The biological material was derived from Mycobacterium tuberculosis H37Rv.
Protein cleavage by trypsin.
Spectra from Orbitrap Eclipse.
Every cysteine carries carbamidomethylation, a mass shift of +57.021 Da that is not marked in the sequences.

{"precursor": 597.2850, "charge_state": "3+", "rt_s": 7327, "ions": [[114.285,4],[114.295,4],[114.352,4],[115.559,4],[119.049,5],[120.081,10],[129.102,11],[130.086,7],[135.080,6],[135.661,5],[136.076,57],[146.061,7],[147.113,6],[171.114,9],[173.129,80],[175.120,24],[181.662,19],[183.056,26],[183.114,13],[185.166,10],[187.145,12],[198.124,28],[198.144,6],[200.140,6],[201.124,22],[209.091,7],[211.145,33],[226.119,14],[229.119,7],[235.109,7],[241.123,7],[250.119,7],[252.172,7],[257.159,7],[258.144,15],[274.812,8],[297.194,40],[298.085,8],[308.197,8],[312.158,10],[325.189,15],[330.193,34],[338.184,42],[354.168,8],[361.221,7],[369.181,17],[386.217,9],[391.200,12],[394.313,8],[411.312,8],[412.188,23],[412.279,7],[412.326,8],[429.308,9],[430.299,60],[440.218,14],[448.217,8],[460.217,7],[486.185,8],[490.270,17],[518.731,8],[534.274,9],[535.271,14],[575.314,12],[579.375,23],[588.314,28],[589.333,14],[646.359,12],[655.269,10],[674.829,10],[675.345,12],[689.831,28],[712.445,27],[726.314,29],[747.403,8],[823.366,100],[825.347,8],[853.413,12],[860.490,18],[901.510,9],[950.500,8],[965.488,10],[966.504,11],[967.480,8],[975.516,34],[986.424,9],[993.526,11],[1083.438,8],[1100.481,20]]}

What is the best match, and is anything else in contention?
{"SIGVYAVNYPASDDYR": "99%"}

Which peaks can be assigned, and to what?
y1 at 175.120, y2 at 338.184, y5 at 655.269, y6 at 726.314, y7 at 823.366, y7^2+ at 412.188, y8 at 986.424, y9 at 1100.481, b2 at 201.124, b3 at 258.144, b9 at 967.480, y9-NH3 at 1083.438, b2-H2O at 183.114, a2 at 173.129, internal-GVYA at 391.200, internal-PASDD at 486.185, Imm-Y at 136.076

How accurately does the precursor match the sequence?
Calculated m/z: 597.2846; error: +0.7 ppm.